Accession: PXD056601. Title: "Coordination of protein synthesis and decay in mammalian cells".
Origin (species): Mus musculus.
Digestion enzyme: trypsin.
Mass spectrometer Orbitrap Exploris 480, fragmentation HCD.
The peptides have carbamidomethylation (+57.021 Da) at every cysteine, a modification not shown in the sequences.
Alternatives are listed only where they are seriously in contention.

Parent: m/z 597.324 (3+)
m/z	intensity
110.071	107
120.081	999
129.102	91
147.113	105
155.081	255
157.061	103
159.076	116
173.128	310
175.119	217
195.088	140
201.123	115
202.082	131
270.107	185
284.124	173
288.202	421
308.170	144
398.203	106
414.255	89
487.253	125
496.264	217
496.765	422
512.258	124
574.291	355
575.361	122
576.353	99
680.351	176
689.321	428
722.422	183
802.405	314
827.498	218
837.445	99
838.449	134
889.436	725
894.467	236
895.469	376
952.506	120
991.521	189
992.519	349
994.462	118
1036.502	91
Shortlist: {"GHLFGPAPGEPTQAVAIK": "90%"}
Mods: none | Elemental formula: C82H128N22O23 | Monoisotopic mass: 1788.9523 Da | Explained intensity: 27% | Backbone bonds with an ion: 6 of 17 | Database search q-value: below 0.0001 | Source protein: Tyrosine-protein kinase transmembrane receptor ROR2 (Ror2, Q9Z138) | Position in protein: 490-507 | Precursor neutral mass: 1788.950 Da | Stretches of unproven order: G1-H2, F4-G5, P6-A7, P8-E10, P11-I17
Ions assigned:
120.081	imm F
827.498	y8
680.351	b7
284.124	internal-PGE
308.170	b3
195.088	b2
512.258	b5
110.071	imm H
398.203	internal-PTQA
147.113	y1
129.102	y1-H2O
414.255	y8^2
Probable second peptide in the scan: TGFSLDNGDLR, 2+, precursor 597.79. Ions: b2 159.076, y1 175.119, y2 288.202, y5 574.291, y6 689.321, y7 802.405, y8 889.436, y9 1036.502